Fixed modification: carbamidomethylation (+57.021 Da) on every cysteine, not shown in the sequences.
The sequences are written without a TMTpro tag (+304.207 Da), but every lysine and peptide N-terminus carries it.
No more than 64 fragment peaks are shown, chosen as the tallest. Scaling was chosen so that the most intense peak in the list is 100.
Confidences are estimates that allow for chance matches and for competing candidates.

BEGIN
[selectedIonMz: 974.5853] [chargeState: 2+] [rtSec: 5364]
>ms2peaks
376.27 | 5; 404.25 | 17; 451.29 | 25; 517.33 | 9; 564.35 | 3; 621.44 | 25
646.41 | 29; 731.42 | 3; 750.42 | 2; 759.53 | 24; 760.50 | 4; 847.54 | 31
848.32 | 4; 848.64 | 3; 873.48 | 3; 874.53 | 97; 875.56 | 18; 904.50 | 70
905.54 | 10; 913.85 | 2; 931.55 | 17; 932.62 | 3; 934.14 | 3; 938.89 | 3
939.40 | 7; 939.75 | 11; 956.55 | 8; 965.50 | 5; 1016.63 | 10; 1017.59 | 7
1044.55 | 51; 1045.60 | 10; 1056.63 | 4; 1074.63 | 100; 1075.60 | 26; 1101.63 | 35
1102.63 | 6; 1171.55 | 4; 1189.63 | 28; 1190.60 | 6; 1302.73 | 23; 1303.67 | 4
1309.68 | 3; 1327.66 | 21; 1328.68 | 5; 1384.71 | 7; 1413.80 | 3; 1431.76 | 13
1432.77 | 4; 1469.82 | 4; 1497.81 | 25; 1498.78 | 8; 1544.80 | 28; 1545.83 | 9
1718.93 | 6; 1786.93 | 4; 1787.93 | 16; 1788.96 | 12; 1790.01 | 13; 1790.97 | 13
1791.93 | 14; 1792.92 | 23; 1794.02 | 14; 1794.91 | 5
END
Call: VLEIDGLGPEGLK, probability 99%
Modified residues: only the fixed ones
Molecular formula: C76[13C]14H152N16[15N]4O26
Share of listed intensity explained: 83%
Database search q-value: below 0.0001
Organism: Streptomyces formicae
Peaks accounted for: y1 = 451.29; y2 = 564.35; y3 = 621.44; y4 = 750.42; y5 = 847.54; y6 = 904.50; y8 = 1074.63; y9 = 1189.63; y10 = 1302.73; y11 = 1431.76; y12 = 1544.80; b1 = 404.25; b2 = 517.33; b3 = 646.41; b4 = 759.53; b5 = 874.53; b6 = 931.55; b7 = 1044.55; b8 = 1101.63; b10 = 1327.66; b11 = 1384.71; b12 = 1497.81; y8-H2O = 1056.63; y9-H2O = 1171.55; y11-H2O = 1413.80; b10-H2O = 1309.68; a1 = 376.27; a4 = 731.42; a7 = 1016.63; a12 = 1469.82; prec-H2O(2+) = 965.50; b4 13C = 760.50; b5 13C = 875.56; y6 13C = 905.54; b6 13C = 932.62; b7 13C = 1045.60; y8 13C = 1075.60; b8 13C = 1102.63; y9 13C = 1190.60; y10 13C = 1303.67; b10 13C = 1328.68; y11 13C = 1432.77; b12 13C = 1498.78; y12 13C = 1545.83

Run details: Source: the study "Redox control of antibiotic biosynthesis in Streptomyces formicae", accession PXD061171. In terms of species, the sample is from Streptomyces formicae. Sample details: material: whole-cell biomass; medium: SFM agar; time: 5 days growth. The digesting enzyme was trypsin. MS/MS on Orbitrap Eclipse, fragmentation by CID. The fragment scans are low resolution (about ±0.5 m/z).